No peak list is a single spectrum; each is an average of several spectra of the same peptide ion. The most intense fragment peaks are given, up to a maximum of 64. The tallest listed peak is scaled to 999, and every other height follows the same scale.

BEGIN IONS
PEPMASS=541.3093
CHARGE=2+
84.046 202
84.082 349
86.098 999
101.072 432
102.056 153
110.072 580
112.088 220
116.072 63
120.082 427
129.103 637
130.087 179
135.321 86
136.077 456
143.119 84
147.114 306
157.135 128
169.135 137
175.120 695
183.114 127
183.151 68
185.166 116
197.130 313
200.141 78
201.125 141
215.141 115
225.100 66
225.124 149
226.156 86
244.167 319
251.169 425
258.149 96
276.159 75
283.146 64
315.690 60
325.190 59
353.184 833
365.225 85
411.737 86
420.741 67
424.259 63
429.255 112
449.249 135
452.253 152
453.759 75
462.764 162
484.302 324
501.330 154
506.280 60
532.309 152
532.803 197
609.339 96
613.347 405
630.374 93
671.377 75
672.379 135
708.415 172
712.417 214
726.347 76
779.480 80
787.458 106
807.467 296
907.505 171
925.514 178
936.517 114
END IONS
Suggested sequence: Q[Gln->pyro-Glu]IQVEGLRR [0.99]
Share of listed intensity explained: 50% | Bonds covered: 5 of 8 | Source protein: RNA polymerase sigma factor RpoS (rpoS, P13445)
Explained peaks: imm(L/I) (86.098); b3 (353.184); y1 (175.120); imm(Q) (101.072); y4²⁺ (251.169); y5-NH3 (613.347); y4-NH3 (484.302); a2 (197.130); imm(R-NH3) (112.088); y6-NH3 (712.417); a1 (84.046); parent-NH3²⁺ (532.803); b8 (907.505); y4 (501.330); imm(E) (102.056); b4 (452.253); parent-H2O²⁺ (532.309); b2 (225.124); y7²⁺ (429.255); y5 (630.374); y6²⁺ (365.225); y7-NH3²⁺ (420.741); a4 (424.259); y5²⁺ (315.690); a3 (325.190)

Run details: Species of origin: Escherichia coli. The experiment used HCD for fragmentation.